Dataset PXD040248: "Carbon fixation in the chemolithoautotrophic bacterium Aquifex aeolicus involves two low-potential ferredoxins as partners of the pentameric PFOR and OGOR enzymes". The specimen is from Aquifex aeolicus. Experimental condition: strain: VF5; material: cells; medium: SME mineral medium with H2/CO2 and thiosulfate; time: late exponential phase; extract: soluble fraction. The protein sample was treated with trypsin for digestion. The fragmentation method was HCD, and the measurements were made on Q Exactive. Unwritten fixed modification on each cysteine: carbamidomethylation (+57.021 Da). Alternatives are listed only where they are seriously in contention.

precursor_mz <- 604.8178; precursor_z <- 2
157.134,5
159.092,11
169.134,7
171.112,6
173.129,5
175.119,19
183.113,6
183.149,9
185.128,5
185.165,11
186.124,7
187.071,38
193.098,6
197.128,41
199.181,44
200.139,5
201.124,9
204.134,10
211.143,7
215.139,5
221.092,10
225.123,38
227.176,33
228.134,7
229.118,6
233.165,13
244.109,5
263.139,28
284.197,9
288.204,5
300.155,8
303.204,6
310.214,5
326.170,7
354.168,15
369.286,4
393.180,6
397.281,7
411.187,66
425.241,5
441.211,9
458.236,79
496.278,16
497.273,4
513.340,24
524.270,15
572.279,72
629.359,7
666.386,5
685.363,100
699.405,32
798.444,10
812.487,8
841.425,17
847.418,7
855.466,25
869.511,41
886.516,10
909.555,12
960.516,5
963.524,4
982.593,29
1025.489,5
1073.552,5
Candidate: (-17.03)-QIEGLLNPGER
Confidence in the match: 0.99
Mods: cyclisation to pyroglutamate on the N-terminus
Monoisotopic mass: 1207.6197 Da
Precursor mass error: +1.1 ppm
Bonds covered: 7 of 10
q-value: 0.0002
From protein: Orotate phosphoribosyltransferase (pyrE, O67742)
Organism: Aquifex aeolicus
Measured neutral mass: 1207.621 Da
Residues the ladder does not order: Q1-I2, P8-E10
Annotated peaks: {"685.363": "y6", "458.236": "y4", "572.279": "y5", "411.187": "b4", "197.128": "a2", "187.071": "internal EG", "225.123": "b2", "855.466": "y8", "175.119": "y1", "496.278": "a5", "354.168": "b3", "524.270": "b5", "798.444": "y7", "441.211": "y4-NH3", "284.197": "internal GLL", "300.155": "internal IEG", "228.134": "internal LN", "326.170": "a3", "393.180": "b4-H2O", "171.112": "internal GL", "200.139": "internal LN-CO"}
Looks chimeric with: LLLGIGEPLVGK, 2+, precursor 604.88. Ions: y2 204.134, b2 227.176, y3 303.204, b4 397.281, y5 513.340, y7 699.405, y8 812.487, y9 869.511, y10 982.593